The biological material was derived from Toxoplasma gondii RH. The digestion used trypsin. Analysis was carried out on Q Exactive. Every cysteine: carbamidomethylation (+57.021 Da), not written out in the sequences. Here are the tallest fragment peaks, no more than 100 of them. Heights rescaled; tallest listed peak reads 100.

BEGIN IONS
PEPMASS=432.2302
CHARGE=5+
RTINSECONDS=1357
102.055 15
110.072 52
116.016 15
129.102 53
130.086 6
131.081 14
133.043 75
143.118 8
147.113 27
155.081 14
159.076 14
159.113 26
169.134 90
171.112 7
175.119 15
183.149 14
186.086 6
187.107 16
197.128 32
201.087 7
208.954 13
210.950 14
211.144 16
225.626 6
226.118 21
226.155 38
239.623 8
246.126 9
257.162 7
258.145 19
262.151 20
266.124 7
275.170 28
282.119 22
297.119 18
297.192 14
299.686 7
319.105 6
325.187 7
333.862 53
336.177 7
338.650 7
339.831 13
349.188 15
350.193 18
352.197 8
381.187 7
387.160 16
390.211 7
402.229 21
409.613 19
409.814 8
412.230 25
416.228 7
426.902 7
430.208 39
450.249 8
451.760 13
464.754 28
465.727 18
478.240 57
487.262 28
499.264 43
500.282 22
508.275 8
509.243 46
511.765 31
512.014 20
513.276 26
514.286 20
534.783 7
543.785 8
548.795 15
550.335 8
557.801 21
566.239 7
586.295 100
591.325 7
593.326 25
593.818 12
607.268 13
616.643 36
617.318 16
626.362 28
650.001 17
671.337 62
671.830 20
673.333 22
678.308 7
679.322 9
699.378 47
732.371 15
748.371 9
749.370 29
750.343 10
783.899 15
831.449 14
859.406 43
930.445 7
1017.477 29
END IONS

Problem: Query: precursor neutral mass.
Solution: The expression (m/z − 1.00728) × 5 evaluates to 2156.115 Da.

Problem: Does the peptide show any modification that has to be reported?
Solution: No, there is none to report.

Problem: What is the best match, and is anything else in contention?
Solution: LPVSGHPKPGAVSACLSSHQK (99%)

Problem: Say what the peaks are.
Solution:
110.072 Imm-H
129.102 y1-H2O
130.086 y1-NH3
133.043 Imm-C(cam)
147.113 y1
183.149 a2
211.144 b2
226.118 int(PGA)
257.162 y2-H2O
258.145 y2-NH3
275.170 y2
282.119 int(SGH)
319.105 int(SAC)
325.187 int(PGAV)
339.831 y9 3+
350.193 y6 2+
381.187 int(VSGH)
409.613 y20 5+
409.814 y20 5+ isotope
412.230 y3
430.208 y7 2+
465.727 y8 2+
478.240 int(PVSGH)
499.264 y4
509.243 y9 2+
550.335 int(PKPGAV)
586.295 y5
591.325 b6
616.643 y18 3+
671.337 y13 2+
699.378 y6
783.899 y15 2+
859.406 y7
930.445 y8
1017.477 y9
Probably mixed in: LRQDLPSPNTR, 3+, precursor 432.90. Ions: y1 175.119, y3 390.211, y4 487.262, b4 513.276, b5 626.362